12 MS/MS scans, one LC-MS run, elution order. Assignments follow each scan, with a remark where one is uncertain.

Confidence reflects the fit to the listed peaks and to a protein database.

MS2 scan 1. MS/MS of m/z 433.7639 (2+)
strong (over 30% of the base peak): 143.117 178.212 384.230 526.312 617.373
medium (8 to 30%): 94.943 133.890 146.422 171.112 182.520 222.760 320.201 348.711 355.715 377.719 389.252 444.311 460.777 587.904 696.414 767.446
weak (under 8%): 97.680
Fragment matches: 389.252 -> y2 +KK[GG], 526.312 -> y3 +H, 320.201 -> y4++ +I, 696.414 -> y5 +G, 348.711 -> y5++, 767.446 -> y6 +A, 384.230 -> y6++, 171.112 -> b2 +VA, 143.117 -> a2
Potential peptides:
1) VAGIHKK[GG] - fairly high
2) VAGIHK[GG]K - very low
Same sequence; the site is what is uncertain.
Formula: C38H67N13O10
Bond coverage: 5 of 6

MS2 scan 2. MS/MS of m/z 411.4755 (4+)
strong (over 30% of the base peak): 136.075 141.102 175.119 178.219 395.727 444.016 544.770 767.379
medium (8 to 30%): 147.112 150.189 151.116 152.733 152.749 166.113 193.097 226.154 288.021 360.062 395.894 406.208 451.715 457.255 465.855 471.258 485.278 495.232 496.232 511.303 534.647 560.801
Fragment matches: 175.119 -> y1 +R, 166.113 -> y2++ +R, 451.715 -> y7++, 495.232 -> y8++ +S, 544.770 -> y9++ +V, 406.208 -> y10+++ +K
Potential peptides:
1) K[GG]LAKVSHMTSDRR - medium
2) KLAK[GG]VSHMTSDRR - very low
Same sequence; the site is what is uncertain.

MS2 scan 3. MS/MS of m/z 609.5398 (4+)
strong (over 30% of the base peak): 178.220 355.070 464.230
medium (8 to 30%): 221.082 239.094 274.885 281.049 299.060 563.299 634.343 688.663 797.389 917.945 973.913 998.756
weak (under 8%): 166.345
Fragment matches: 464.230 -> y4, 563.299 -> y5 +V, 634.343 -> y6 +A, 797.389 -> y7 +Y, 688.663 -> y17+++
Potential peptides:
1) SGNLTEDDK[GG]HNNAKYAVSMAR - low
2) SGNLTEDDKHNNAK[GG]YAVSMAR - very low
Same sequence; the site is what is uncertain.

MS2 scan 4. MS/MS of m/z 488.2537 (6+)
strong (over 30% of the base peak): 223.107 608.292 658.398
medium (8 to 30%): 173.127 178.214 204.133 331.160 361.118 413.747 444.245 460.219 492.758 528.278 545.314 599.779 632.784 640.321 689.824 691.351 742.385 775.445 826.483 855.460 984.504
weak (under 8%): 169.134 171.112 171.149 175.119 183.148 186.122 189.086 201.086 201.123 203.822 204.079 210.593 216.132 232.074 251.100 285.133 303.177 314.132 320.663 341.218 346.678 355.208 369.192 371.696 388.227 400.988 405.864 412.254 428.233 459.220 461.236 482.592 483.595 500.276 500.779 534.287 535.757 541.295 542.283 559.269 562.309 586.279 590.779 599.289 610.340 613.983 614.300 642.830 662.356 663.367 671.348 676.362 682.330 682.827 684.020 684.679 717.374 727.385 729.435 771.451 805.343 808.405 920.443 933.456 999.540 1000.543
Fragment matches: 204.133 -> y2 +GK, 805.343 -> y7, 933.456 -> y8 +K, 535.757 -> y9++ +H, 586.279 -> y10++ +T, 642.830 -> y11++ +I, 691.351 -> y12++ +P, 461.236 -> y12+++, 920.443 -> y15++ +SEK[GG], 613.983 -> y15+++, 684.020 -> y17+++ +PL, 216.132 -> b2 +KS, 331.160 -> b3 +D, 444.245 -> b4 +L, 559.269 -> b5 +D, 186.122 -> y2-H2O, 682.827 -> y12-NH3++, 314.132 -> b3-NH3, 534.287 -> b10-H2O++
Potential peptides:
1) KSDLDTSKPLSEK[GG]PITHKVEEEDGK - medium
2) KSDLDTSK[GG]PLSEKPITHKVEEEDGK - very low
Same sequence; the site is what is uncertain.

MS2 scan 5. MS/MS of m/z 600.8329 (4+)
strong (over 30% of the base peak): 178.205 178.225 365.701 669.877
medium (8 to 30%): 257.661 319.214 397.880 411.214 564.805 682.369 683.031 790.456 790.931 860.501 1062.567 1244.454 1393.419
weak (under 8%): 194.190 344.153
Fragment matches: 365.701 -> y6++, 564.805 -> y10++, 669.877 -> y12++ +PL, 790.456 -> y14++ +LQ, 682.369 -> y19+++, 411.214 -> b7++, 1062.567 -> b9 +LQ
Potential peptides:
1) K[GG]LAAGHELQPLAIVDQRPSSR - fairly high
Formula: C103H174N34O32
Bond coverage: 5 of 20
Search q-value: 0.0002

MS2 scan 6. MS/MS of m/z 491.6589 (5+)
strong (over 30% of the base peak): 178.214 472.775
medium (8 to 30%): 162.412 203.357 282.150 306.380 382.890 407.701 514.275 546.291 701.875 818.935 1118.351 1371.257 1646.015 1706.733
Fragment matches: 472.775 -> y7++, 701.875 -> y11++, 818.935 -> y13++ +PH, 546.291 -> y13+++
Potential peptides:
1) GGK[GG]YAINPHLTEDQRFPQLR - low

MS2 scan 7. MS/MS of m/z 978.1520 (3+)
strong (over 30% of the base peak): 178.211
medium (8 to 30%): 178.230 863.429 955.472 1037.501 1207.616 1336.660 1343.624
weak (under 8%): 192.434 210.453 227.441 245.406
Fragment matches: 1037.501 -> y10, 1207.616 -> y12 +GL, 1336.660 -> y13 +E, 955.472 -> b7, 863.429 -> b14++
Potential peptides:
1) VVEC[Carbamidomethyl]K[GG]PQPC[Carbamidomethyl]VVSVEGLSSSTTDAQLK - low

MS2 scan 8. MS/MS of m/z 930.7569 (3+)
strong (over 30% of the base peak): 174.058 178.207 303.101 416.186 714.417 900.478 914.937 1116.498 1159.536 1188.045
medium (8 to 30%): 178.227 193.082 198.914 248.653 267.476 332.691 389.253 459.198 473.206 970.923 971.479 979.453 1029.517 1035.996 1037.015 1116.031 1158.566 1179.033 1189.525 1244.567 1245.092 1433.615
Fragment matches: 389.253 -> y2 +K[GG]K, 714.417 -> y5 +PEV, 900.478 -> y7 +GE, 1029.517 -> y8 +E, 1158.566 -> y9 +E, 914.937 -> y16++, 979.453 -> y17++ +E, 1035.996 -> y18++ +L, 1116.031 -> y19++ +C[Carbamidomethyl], 1159.536 -> y20++ +S, 1188.045 -> y21++ +G, 1244.567 -> y22++ +L, 174.058 -> b1 +[Acetyl]-M, 303.101 -> b2 +E, 416.186 -> b3 +L, 473.206 -> b4 +G, 1179.033 -> y21-H2O++
Potential peptides:
1) [Acetyl]-MELGSC[Carbamidomethyl]LEGGREAAEEEGEPEVK[GG]K - high
Formula: C113H184N32O46S2
Bond coverage: 13 of 23
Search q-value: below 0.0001

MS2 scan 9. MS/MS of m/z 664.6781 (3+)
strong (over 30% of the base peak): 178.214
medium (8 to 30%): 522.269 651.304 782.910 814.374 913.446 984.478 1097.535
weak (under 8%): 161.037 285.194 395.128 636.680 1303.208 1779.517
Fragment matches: 522.269 -> y4, 651.304 -> y5 +E, 814.374 -> y6 +Y, 913.446 -> y7 +V, 984.478 -> y8 +A, 782.910 -> y12++
Potential peptides:
1) VGGVDPK[GG]QLAVYEEFAR - fairly high
Formula: C89H138N24O28
Bond coverage: 6 of 16
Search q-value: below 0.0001

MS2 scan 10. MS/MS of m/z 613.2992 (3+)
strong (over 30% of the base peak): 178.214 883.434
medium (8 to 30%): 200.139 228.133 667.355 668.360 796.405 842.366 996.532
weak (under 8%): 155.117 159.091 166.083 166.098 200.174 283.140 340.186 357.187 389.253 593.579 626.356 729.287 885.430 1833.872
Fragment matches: 389.253 -> y2 +K[GG]K, 667.355 -> y4 +FM, 796.405 -> y5 +E, 883.434 -> y6 +S, 996.532 -> y7 +I, 668.360 -> y10++ +PEL, 228.133 -> b2 +NL, 729.287 -> b6, 842.366 -> b7 +L, 200.139 -> a2, 340.186 -> int PEL
Potential peptides:
1) NLDC[Carbamidomethyl]PELISEFMK[GG]K - high
Formula: C79H128N20O26S2
Bond coverage: 8 of 13
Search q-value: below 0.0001

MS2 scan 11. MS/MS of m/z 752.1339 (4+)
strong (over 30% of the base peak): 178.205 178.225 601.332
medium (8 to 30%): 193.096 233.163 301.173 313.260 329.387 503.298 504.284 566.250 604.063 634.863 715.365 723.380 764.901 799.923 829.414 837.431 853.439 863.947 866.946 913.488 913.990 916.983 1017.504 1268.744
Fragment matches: 504.284 -> y4, 601.332 -> y5 +P, 301.173 -> y5++, 715.365 -> y6 +N, 829.414 -> y7 +N, 1017.504 -> y9 +ST, 503.298 -> b3 +FIK[GG], 799.923 -> b13++, 863.947 -> b14++ +Q, 913.488 -> b15++ +V, 233.163 -> a2, 913.990 -> b15++ 13C
Potential peptides:
1) FIK[GG]PLSNAYHELAQVYSTNNPSELR - fairly high
Formula: C134H205N37O42
Bond coverage: 9 of 24
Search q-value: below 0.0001

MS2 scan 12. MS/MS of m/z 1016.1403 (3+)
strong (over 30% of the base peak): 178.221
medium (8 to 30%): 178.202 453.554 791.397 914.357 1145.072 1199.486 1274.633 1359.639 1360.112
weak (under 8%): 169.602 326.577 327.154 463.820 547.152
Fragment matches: 914.357 -> y8, 1199.486 -> y11 +GEV, 791.397 -> b7, 1274.633 -> b12
Potential peptides:
1) SGAK[GG]YGLPDSLAILSEMGEVTDGMM[Oxidation]DTK - very low
2) SGAK[GG]YGLPDSLAILSEMGEVTDGM[Oxidation]MDTK - very low
Same sequence; the site is what is uncertain.

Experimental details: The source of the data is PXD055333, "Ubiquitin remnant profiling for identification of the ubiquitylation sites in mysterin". Derived from Homo sapiens. Sample details: strain: HEK293T; material: cells; genotype: mysterin ATPase mutant (K2426A/K2775A) overexpression; extract: K-ε-GG ubiquitin remnant peptide enrichment. Digestion was done with trypsin. Instrument and fragmentation method: Orbitrap Fusion Lumos, HCD.